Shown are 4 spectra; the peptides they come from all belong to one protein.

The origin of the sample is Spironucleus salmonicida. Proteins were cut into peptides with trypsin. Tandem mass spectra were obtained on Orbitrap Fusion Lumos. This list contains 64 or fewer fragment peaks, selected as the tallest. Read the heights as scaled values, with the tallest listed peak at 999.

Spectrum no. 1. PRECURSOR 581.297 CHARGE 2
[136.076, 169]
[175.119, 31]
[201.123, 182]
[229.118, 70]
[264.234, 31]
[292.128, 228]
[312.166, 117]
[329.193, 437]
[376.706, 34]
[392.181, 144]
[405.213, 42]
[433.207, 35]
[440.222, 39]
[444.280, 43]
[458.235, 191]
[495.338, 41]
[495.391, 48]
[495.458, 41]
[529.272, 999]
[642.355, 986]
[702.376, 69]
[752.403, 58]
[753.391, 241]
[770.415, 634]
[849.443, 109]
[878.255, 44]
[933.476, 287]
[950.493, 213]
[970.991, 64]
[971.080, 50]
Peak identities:
- 136.08: imm Y
- 175.12: y1
- 201.12: a2
- 229.12: b2
- 292.13: internal-YQ
- 312.17: y3-NH3
- 329.19: y3
- 376.71: y7-H2O^2
- 392.18: b3
- 405.21: internal-LYQ
- 440.22: y4-H2O
- 458.24: y4
- 529.27: y5
- 642.36: y6
- 752.40: y7-H2O
- 753.39: y7-NH3
- 770.42: y7
- 933.48: y8
First choice: DLYQLAEPGR
How sure: confident

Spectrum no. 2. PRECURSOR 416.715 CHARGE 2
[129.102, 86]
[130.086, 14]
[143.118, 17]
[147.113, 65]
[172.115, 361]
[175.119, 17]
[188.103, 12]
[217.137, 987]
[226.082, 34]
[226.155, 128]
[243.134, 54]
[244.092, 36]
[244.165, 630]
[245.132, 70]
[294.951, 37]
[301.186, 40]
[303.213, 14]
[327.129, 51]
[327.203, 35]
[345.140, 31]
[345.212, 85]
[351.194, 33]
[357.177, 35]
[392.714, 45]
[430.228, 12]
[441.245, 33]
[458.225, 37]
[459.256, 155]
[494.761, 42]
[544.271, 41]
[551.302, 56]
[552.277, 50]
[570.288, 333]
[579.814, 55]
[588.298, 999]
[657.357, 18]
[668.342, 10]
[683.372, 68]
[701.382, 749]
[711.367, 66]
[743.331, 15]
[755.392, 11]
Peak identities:
- 129.10: y1-H2O
- 130.09: y1-NH3
- 147.11: y1
- 217.14: a2
- 226.08: internal-EN-H2O
- 226.16: y2-H2O
- 243.13: internal-IE
- 244.09: internal-EN
- 244.17: y2
- 245.13: b2
- 327.13: internal-ENT-H2O
- 327.20: y3-H2O
- 345.14: internal-ENT
- 345.21: y3
- 351.19: y6^2
- 357.18: internal-IEN
- 441.25: y4-H2O
- 458.23: internal-IENT
- 459.26: y4
- 570.29: y5-H2O
- 588.30: y5
- 683.37: y6-H2O
- 701.38: y6
First choice: MIENTPK
How sure: confident

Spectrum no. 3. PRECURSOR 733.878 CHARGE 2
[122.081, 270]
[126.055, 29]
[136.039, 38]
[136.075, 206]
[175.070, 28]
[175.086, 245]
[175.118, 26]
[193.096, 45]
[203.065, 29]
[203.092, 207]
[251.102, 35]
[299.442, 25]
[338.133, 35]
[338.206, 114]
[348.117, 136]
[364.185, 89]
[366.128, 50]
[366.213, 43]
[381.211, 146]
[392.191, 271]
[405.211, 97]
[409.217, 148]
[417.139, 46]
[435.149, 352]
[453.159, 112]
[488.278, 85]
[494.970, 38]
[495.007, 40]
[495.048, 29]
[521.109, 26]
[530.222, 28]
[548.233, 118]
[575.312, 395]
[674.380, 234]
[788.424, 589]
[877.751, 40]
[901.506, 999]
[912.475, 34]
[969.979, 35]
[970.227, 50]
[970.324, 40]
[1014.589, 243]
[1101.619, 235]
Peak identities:
- 136.08: imm Y
- 175.07: a2
- 175.12: y1
- 203.07: b2
- 251.10: internal-SY
- 338.13: a3
- 348.12: b3-H2O
- 364.19: internal-YSI
- 366.13: b3
- 435.15: b4-H2O
- 453.16: b4
- 488.28: y4
- 548.23: b5-H2O
- 575.31: y5
- 674.38: y6
- 788.42: y7
- 901.51: y8
- 1014.59: y9
- 1101.62: y10
First choice: DSYSILNVSALER
How sure: confident

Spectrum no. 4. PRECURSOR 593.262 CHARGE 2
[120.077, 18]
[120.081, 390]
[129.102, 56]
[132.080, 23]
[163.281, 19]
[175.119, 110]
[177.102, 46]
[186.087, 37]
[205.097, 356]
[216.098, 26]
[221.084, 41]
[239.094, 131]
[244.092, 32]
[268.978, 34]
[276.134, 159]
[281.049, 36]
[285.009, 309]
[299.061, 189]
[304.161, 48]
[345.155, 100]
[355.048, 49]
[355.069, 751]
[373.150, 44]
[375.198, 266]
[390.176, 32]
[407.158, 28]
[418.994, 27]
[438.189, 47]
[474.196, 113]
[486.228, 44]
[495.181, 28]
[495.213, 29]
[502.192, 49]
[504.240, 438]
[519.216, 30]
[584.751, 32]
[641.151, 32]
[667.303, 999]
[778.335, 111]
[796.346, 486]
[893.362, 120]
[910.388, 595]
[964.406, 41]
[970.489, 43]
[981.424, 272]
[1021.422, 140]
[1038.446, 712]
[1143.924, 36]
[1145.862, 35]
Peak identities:
- 120.08: imm F
- 175.12: y1
- 177.10: a2
- 186.09: internal-AN
- 205.10: b2
- 216.10: internal-NE-CO
- 244.09: internal-NE
- 276.13: b3
- 304.16: y2
- 373.15: b4-NH3
- 375.20: y3
- 390.18: b4
- 407.16: internal-NEY
- 486.23: y4-H2O
- 502.19: b5-NH3
- 504.24: y4
- 519.22: b5
- 584.75: precursor-NH3^2
- 667.30: y5
- 778.34: y6-H2O
- 796.35: y6
- 893.36: y7-NH3
- 910.39: y7
- 964.41: y8-NH3
- 981.42: y8
- 1021.42: y9-NH3
- 1038.45: y9
First choice: FGANEYEAER
How sure: confident

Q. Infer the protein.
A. ornithine decarboxylase (SS50377_14207, V6LPI9).

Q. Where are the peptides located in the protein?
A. DSYSILNVSALER (35-47), MIENTPK (139-145), FGANEYEAER (171-180), DLYQLAEPGR (288-297).

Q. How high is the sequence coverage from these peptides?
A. Of 443 residues, they cover 40 (9%).